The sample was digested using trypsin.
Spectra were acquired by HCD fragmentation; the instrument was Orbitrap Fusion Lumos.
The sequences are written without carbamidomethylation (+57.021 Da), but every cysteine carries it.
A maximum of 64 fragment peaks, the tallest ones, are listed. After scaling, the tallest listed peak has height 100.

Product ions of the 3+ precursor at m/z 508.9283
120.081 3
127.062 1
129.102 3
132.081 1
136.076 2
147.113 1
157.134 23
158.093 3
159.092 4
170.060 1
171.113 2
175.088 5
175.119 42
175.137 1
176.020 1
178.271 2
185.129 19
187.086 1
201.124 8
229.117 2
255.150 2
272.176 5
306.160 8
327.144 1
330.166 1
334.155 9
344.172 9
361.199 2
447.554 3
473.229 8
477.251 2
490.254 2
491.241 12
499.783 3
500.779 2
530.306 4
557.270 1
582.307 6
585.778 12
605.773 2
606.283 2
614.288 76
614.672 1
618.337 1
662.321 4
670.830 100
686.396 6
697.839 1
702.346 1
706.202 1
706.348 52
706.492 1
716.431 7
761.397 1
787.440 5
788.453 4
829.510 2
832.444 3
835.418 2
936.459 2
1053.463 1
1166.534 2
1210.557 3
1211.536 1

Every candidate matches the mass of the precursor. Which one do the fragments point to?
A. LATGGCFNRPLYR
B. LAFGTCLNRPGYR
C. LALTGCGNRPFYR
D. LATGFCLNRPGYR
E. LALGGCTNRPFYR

E, which is LALGGCTNRPFYR. Matched b and y ions: 4 for A, 4 for B, 6 for C, 4 for D and 9 for E.

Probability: 99%
Peak labels: {"670.830": "y11 2+", "614.288": "y10 2+", "706.348": "y12 2+", "175.119": "y1", "157.134": "a2", "185.129": "b2", "585.778": "y9 2+", "582.307": "y4", "662.321": "y11-NH3 2+", "158.093": "y1-NH3", "120.081": "imm(F)", "447.554": "y11 3+", "605.773": "y10-NH3 2+", "136.076": "imm(Y)", "835.418": "y6-NH3", "477.251": "y7 2+", "171.113": "int. LG", "557.270": "y8 2+", "697.839": "y12-NH3 2+"}